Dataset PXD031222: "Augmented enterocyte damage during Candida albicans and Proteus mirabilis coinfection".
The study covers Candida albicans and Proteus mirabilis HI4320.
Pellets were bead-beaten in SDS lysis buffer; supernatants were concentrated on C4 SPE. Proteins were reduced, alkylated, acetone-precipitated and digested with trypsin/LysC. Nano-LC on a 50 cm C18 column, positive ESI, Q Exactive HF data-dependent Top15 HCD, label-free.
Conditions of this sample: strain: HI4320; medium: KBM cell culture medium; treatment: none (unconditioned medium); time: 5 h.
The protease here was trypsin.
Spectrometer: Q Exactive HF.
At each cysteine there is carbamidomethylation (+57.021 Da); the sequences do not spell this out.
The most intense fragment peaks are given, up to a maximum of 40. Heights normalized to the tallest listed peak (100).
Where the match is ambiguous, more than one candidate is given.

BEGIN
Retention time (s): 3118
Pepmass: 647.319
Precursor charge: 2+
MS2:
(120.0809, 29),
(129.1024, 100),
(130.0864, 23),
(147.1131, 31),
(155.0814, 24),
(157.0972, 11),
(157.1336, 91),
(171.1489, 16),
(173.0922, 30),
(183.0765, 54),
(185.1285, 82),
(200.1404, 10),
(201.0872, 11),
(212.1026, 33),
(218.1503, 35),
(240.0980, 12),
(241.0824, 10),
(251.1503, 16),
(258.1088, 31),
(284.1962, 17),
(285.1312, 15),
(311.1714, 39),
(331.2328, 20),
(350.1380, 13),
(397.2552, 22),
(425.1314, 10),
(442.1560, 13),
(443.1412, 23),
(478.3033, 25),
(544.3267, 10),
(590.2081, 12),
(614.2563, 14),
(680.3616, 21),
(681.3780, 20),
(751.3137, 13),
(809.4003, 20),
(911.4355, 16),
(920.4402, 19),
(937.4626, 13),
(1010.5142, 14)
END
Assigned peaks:
ion	m/z
y1	147.11
y2	218.15
y3	331.23
y4	478.30
y6	680.36
y7	809.40
y8	937.46
b2	201.09
b3	258.11
y1-H2O	129.10
y1-NH3	130.09
y2-H2O	200.14
y8-NH3	920.44
b2-H2O	183.08
b3-H2O	240.10
a2	173.09
SDF internal	350.14
imm. F	120.08
Best candidate: EAGVQESDFLAK [99%]
PTMs: none
Molecular formula: C56H88N14O21
Calculated monoisotopic mass: 1292.6248 Da
Bond coverage: 9 of 11
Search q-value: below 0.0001
Measured neutral mass: 1292.623 Da
Probably co-isolated: ALVVDDHFHLK/2 at m/z 647.35, with b2 185.13, b3 284.20, y3 397.26, y4 544.33, y7 911.44